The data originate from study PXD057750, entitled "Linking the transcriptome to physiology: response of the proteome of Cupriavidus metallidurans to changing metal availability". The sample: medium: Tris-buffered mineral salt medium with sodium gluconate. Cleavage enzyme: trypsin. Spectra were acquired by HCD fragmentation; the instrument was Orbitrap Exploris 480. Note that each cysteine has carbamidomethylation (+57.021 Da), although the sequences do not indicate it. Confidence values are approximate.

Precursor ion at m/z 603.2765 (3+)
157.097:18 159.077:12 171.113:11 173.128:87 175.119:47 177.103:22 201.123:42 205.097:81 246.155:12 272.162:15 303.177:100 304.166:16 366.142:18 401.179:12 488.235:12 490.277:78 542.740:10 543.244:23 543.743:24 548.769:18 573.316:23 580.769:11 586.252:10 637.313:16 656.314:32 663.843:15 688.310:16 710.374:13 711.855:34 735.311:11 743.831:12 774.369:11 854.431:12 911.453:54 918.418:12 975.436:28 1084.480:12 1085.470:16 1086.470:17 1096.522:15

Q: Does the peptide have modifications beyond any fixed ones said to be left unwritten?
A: Yes - oxidation on M14.

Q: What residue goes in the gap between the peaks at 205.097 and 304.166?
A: The gap comes to 99.069. The residue that fits is valine (V), residue mass 99.068.

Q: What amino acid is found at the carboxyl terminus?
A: Arginine, symbol R.

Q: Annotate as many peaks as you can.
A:
m/z 175.119: y1 +R
m/z 246.155: y2 +A
m/z 490.277: y4 +PF
m/z 637.313: y5 +M(ox)
m/z 774.369: y6 +H
m/z 918.418: y8 +GS
m/z 975.436: y9 +G
m/z 488.235: y9 2+
m/z 580.769: y11 2+ +GQ
m/z 688.310: y14 2+ +GGT
m/z 205.097: b2 +FG
m/z 304.166: b3 +V
m/z 586.252: b13 2+
m/z 573.316: y5-CH4SO
m/z 710.374: y6-CH4SO
m/z 1086.470: y10-NH3
m/z 543.244: y10-H2O 2+
m/z 543.743: y10-NH3 2+
m/z 1096.522: y11-CH4SO
m/z 548.769: y11-CH4SO 2+
m/z 656.314: y14-CH4SO 2+
m/z 743.831: y15-H2O 2+
m/z 177.103: a2
m/z 157.097: internal-GV
m/z 159.077: internal-GT

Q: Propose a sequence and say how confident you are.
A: FGVEGGTGQGGSHM(ox)PFAR
Confidence in the match: high

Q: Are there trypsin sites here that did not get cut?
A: Missed cleavages: none.

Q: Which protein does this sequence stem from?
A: Endoribonuclease L-PSP (Rmet_4773, Q1LDZ1), residues 6 to 23.